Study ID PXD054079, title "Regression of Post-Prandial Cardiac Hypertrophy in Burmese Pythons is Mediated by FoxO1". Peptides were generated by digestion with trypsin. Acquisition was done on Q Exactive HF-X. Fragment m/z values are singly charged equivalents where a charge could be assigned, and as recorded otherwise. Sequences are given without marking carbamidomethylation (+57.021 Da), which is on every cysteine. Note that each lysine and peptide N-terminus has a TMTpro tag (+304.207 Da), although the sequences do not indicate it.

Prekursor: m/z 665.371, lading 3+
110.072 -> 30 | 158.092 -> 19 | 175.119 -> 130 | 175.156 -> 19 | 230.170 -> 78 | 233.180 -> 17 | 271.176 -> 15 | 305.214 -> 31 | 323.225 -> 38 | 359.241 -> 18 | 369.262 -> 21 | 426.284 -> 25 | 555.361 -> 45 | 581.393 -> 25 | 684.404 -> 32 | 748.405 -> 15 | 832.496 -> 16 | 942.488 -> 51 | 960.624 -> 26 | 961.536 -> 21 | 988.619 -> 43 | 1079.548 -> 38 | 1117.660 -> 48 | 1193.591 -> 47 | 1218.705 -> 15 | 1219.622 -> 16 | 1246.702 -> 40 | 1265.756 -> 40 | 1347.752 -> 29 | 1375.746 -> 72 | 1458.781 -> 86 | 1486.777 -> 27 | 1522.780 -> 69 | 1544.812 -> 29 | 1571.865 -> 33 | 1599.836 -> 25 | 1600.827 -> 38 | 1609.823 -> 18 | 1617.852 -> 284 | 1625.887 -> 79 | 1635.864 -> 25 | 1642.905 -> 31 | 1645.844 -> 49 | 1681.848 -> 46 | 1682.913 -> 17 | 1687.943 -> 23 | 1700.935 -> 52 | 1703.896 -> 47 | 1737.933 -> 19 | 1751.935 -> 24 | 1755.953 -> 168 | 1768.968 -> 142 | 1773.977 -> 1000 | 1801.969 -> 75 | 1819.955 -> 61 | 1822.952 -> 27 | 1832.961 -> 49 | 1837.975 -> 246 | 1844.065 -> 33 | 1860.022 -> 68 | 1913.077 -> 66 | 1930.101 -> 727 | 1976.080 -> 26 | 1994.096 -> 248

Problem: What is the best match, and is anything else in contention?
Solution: KNHEEEM(+15.99)LALR (0.99)

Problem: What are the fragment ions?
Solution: 110.072 immonium H | 158.092 y1-NH3 | 175.119 y1 | 271.176 y2-NH3 | 305.214 tag ion | 359.241 y3 | 369.262 b1++ | 426.284 b2++ | 555.361 y5-CH4SO | 684.404 y6-CH4SO | 748.405 y6 | 942.488 y8-CH4SO | 960.624 a3 | 988.619 b3 | 1079.548 y9-CH4SO | 1117.660 b4 | 1193.591 y10-CH4SO | 1218.705 a5 | 1246.702 b5 | 1347.752 a6 | 1375.746 b6 | 1458.781 b7-CH4SO | 1522.780 b7 | 1571.865 b8-CH4SO | 1617.852 b8-H2O | 1635.864 b8 | 1642.905 b9-CH4SO | 1801.969 b10-H2O | 1994.096 parent

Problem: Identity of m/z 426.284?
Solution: The peak at m/z 426.284 is b2++: the first 2 residues (KN), charge 2+.